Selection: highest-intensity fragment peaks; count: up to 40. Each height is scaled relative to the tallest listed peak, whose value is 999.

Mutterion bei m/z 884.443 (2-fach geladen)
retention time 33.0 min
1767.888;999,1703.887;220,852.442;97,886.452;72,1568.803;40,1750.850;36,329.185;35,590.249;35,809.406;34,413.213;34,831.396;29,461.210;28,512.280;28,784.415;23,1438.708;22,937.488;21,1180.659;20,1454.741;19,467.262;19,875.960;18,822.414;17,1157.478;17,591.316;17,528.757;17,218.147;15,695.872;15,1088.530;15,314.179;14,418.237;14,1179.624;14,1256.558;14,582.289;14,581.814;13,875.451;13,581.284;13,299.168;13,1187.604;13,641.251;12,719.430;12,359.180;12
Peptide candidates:
* AEIM[Oxidation]EQIKEVYAEAK (0.90)
Chemical formula: C77H126N18O27S
Theoretical neutral mass: 1766.8761 Da
Protein's organism: Caulobacter vibrioides
Observed mass: 1766.871 Da
Order taken from the database: A1-E2, Q6-I7, A12-E13, A14-K15
What each peak is: y2 218.147 | y4 418.237 | y5 581.284 | y7 809.406 | y8 937.488 | y12 1454.741 | y13^2+ 784.415 | b4 461.210 | b5 590.249 | b7 831.396 | b9 1088.530 | b10 1187.604 | y3-H2O 329.185 | p-H2O^2+ 875.451 | p 1767.888

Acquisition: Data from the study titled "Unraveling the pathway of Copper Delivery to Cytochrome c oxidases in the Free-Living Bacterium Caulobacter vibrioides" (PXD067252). Species: Caulobacter vibrioides NA1000. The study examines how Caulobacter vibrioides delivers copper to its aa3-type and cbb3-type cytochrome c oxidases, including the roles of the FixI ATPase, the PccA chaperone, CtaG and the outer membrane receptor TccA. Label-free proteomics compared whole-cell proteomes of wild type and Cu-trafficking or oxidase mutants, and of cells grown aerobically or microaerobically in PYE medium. Peptides were produced with trypsin as the protease. These spectra were measured on timsTOF Pro.